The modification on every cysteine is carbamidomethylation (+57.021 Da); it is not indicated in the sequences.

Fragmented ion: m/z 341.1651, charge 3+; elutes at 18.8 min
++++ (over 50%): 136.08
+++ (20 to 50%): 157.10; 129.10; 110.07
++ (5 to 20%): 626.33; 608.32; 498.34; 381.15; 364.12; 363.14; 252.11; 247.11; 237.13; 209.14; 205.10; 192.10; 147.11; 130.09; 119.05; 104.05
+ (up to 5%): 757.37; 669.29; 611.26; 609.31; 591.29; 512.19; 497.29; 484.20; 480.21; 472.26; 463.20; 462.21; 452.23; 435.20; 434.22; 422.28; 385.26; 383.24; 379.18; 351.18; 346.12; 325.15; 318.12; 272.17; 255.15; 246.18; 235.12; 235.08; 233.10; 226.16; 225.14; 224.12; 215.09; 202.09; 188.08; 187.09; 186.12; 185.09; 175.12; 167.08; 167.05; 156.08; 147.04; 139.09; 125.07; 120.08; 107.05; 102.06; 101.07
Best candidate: YTMENHVK (high, 99%)
Molecular formula: C44H68N12O14S | Theoretical neutral mass: 1020.4699 Da | Protein match: Aminopeptidase (FUT82_05880, A0A0B7GV72) | Location: 132-139 | Observed mass: 1020.473 Da
Fragment matches: 136.08 immonium Y, 110.07 immonium H, 129.10 y1-18, 381.15 int ENH, 205.10 int TM-28, 104.05 immonium M, 626.33 y5, 363.14 int ENH-18, 252.11 int NH, 130.09 y1-17, 147.11 y1, 247.11 b2-18, 608.32 y5-18, 383.24 y3, 351.18 int NHV, 246.18 y2, 609.31 y5-17, 233.10 int TM, 497.29 y4, 512.19 int MENH, 757.37 y6, 224.12 int NH-28, 215.09 int TM-18, 102.06 immonium E

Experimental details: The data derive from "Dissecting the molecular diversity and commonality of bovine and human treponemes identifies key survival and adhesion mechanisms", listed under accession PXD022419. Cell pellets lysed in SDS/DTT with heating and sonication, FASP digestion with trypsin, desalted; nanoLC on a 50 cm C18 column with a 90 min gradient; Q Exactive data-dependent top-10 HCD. The protease here was trypsin. Tandem mass spectra were obtained on Q Exactive.